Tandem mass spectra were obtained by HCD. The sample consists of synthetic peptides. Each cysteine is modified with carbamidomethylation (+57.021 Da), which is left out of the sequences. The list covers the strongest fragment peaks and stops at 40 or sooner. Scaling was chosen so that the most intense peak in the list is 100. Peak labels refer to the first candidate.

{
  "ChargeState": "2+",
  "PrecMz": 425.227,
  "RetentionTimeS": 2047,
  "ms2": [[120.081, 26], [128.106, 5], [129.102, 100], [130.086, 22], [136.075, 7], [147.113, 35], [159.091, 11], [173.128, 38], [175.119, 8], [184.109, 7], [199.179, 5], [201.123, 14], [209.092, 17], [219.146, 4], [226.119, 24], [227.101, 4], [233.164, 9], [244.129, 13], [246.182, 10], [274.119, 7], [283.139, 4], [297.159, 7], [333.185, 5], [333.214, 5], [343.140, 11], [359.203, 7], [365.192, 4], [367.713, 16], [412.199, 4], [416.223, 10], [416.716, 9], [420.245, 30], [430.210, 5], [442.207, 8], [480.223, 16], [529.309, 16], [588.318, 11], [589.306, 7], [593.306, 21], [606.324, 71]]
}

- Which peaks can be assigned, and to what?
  {"147.113": "y1", "246.182": "y2", "333.214": "y3", "420.245": "y4", "606.324": "y5", "367.713": "y6^2+", "244.129": "b2", "430.210": "b3", "129.102": "y1-18", "130.086": "y1-17", "588.318": "y5-18", "359.203": "y6-17^2+", "226.119": "b2-18", "227.101": "b2-17", "412.199": "b3-18", "416.223": "precursor-18^2+", "416.716": "precursor-17^2+", "274.119": "int. WS", "159.091": "imm(W)"}

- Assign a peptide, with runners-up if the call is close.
  DKWSSVK
Chance of being right: 99%

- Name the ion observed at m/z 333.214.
  m/z 333.214 is identified as y3, representing the last 3 residues (SVK), charge 1+.

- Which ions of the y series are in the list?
  y1, y2, y3, y4, y5 and y6.

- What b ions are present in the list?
  b2 and b3.